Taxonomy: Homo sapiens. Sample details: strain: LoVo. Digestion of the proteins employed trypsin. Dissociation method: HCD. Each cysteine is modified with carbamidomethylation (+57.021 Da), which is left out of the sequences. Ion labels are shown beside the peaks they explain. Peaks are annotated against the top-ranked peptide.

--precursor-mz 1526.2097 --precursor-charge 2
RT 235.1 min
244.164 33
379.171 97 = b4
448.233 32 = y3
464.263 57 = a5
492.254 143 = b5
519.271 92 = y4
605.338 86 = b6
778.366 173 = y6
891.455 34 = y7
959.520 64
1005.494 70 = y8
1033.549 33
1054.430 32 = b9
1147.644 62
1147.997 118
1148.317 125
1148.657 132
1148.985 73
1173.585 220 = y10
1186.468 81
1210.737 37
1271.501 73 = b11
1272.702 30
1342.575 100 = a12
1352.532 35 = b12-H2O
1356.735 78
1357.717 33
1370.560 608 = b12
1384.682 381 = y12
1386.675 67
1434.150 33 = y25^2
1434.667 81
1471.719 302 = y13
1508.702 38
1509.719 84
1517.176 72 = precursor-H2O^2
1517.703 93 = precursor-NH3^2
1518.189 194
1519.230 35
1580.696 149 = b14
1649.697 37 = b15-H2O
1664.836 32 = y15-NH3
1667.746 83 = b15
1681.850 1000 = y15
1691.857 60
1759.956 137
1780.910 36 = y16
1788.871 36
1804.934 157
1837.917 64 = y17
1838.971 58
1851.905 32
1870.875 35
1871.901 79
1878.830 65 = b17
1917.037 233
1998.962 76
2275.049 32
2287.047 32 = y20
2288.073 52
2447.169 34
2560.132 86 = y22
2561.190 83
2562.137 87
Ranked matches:
1. SPGHILCCECGVPISPNPANICVACLR (prob. 0.99)
Precursor mass error: +1.0 ppm
Intensity explained: 63%
Cleavages seen: 17 of 26